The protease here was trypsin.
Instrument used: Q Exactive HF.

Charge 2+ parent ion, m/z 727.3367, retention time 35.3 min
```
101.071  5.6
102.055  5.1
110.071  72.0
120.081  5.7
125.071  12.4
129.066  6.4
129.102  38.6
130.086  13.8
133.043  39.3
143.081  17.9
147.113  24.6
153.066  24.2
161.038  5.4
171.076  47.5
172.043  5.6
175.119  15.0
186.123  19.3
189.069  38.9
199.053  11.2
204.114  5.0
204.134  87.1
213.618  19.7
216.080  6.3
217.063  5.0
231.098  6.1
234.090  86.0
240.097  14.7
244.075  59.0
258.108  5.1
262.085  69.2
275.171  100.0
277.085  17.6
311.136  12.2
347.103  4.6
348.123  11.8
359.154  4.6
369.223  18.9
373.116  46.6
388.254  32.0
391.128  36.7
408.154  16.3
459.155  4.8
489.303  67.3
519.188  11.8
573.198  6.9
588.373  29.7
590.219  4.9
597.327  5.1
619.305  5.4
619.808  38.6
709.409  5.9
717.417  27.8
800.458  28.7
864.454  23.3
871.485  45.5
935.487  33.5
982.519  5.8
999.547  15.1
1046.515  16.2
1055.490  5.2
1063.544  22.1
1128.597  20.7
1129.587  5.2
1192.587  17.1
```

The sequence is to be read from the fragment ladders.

Precursor at m/z 727.3367 and 2+, hence neutral mass 1452.659 Da.

The y series is read from the C-terminus and starts from water plus a proton (19.018):
y1 147.113: +128.095 = K
y2 204.134: +57.021 = G
y3 275.171: +71.037 = A
y4 388.254: +113.083 = L/I
y5 489.303: +101.049 = T
y6 588.373: +99.070 = V
y7 717.417: +129.044 = E
y8 864.454: +147.037 = M(+15.99)
y9 935.487: +71.033 = A
y10 1063.544: +128.057 = Q
y11 1192.587: +129.043 = E
Beyond the last y ion, up to the whole peptide (MH+): 261.08 = a gap (could be C(+57.02) + T, or M(+15.99) + N, in either order)

b series (read from the N-terminus; start 1.007, a proton):
b2 262.085: +261.078 = a gap (could be C(+57.02) + T, or M(+15.99) + N, in either order)
b3 391.128: +129.043 = E
b4 519.188: +128.060 = Q
b5 590.219: +71.031 = A

Sequence with mass gaps: <gap 261.078>EQAM[Oxidation]EVTLAGK. Leu and Ile weigh the same, so both are written L.

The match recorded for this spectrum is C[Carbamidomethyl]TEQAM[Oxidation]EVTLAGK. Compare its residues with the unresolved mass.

C[Carbamidomethyl]T weighs 261.078, for the gap of 261.078.
Calculated mass 1452.659 Da; observed 1452.659 Da.

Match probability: 99%
Peak annotations: 101.07 [Q immonium], 102.06 [E immonium], 129.07 [internal AG], 129.10 [y1-H2O+], 130.09 [y1-NH3+], 133.04 [a1+], 147.11 [y1+], 186.12 [y2-H2O+], 204.13 [y2+], 231.10 [internal TE], 234.09 [a2+], 240.10 [internal EQ-H2O], 244.08 [b2-H2O+], 258.11 [internal EQ], 262.09 [b2+], 275.17 [y3+], 277.09 [internal M[Oxidation]E], 348.12 [internal AM[Oxidation]E], 359.15 [internal TEQ], 373.12 [b3-H2O+], 388.25 [y4+], 391.13 [b3+], 489.30 [y5+], 519.19 [b4+], 573.20 [b5-NH3+], 588.37 [y6+], 590.22 [b5+], 717.42 [y7+], 864.45 [y8+], 871.49 [y9-CH4SO+], 935.49 [y9+], 999.55 [y10-CH4SO+], 1046.52 [y10-NH3+], 1063.54 [y10+], 1192.59 [y11+]